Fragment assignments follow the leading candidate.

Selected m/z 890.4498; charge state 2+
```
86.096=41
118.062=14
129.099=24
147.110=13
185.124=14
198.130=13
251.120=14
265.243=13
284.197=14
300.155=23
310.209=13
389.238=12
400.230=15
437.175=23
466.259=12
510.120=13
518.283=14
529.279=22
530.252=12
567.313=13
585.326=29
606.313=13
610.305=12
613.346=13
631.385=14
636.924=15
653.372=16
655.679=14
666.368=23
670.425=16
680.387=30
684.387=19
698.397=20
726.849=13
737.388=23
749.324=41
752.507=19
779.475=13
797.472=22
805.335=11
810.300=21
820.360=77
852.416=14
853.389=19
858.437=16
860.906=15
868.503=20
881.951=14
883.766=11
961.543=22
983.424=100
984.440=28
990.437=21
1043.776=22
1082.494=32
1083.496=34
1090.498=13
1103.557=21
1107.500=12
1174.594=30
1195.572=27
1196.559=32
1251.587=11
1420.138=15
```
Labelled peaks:
- 147.110: y1 +K
- 749.324: y7
- 820.360: y8 +A
- 983.424: y9 +Y
- 1082.494: y10 +V
- 1195.572: y11 +L
- 726.849: y14++ +ADA
- 585.326: b6
- 698.397: b7 +L
- 797.472: b8 +V
- 310.209: b3-H2O
- 567.313: b6-H2O
- 680.387: b7-H2O
- 779.475: b8-H2O
- 881.951: parent-NH3++
- 284.197: internal ALV
- 300.155: internal LAD
- 86.096: immonium L/I
- 1083.496: y10 13C
Proposed sequence: LTLADALVYACNQGAEK (fairly high, 90%)
Mods: none
Monoisotopic mass: 1778.8873 Da
Bonds covered: 7 of 16
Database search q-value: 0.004
Measured neutral mass: 1778.885 Da
Stretches of unproven order: L1-L3, A4-A6, C11-E16

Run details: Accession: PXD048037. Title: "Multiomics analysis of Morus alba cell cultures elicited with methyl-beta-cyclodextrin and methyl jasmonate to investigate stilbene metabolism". The biological source of the sample is Morus alba. Conditions of this sample: material: suspension culture cells; extract: total protein, phenol extraction, tryptic digest. Enzyme used for proteolysis: trypsin. Spectra were acquired by CID fragmentation; the instrument was 6550 iFunnel Q-TOF LC/MS.